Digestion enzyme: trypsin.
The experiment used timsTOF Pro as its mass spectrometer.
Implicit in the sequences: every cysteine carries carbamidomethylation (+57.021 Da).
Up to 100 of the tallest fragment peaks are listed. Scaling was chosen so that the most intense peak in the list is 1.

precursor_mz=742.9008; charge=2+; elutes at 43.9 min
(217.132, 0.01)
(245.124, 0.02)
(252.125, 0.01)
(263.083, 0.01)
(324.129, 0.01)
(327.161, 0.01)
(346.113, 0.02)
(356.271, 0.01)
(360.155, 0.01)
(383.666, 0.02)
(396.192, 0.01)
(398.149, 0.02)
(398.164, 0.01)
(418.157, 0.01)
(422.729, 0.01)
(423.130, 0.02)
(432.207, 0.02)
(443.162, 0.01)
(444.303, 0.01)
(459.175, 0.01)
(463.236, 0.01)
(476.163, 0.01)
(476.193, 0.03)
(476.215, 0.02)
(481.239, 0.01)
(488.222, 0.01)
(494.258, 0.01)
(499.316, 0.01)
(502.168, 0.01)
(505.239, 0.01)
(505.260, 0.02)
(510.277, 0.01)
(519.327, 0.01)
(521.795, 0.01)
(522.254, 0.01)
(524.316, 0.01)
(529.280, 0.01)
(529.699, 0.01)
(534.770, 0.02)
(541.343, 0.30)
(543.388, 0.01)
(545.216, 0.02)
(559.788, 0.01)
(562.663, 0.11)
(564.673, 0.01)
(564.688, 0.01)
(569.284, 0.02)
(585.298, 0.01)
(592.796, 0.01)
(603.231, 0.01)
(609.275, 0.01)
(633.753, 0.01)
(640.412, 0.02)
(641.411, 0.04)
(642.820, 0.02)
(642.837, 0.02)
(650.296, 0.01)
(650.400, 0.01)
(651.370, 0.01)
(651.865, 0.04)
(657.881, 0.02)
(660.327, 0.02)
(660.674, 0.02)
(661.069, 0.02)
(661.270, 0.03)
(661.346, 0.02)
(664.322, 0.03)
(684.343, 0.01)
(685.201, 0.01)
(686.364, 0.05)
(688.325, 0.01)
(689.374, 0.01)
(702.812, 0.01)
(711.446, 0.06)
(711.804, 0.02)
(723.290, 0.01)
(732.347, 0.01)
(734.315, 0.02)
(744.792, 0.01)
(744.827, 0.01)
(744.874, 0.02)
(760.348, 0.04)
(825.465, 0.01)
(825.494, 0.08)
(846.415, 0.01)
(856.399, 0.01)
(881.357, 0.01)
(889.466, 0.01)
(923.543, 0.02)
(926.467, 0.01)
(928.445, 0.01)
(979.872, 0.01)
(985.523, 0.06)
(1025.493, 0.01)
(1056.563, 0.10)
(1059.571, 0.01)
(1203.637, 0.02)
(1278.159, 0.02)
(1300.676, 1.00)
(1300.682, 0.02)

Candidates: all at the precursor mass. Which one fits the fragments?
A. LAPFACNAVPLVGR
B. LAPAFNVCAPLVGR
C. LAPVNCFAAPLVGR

Final answer: A, LAPFACNAVPLVGR.

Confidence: almost certain
Fragment matches: y5 541.343, y10 1056.563, y8 825.494, y7 711.446, y9 985.523, y13++ 686.364, internal PFAC 476.193, y12 1300.682, y6 640.412, b6 660.327, y11 1203.637, y5-NH3 524.316, b9-H2O 926.467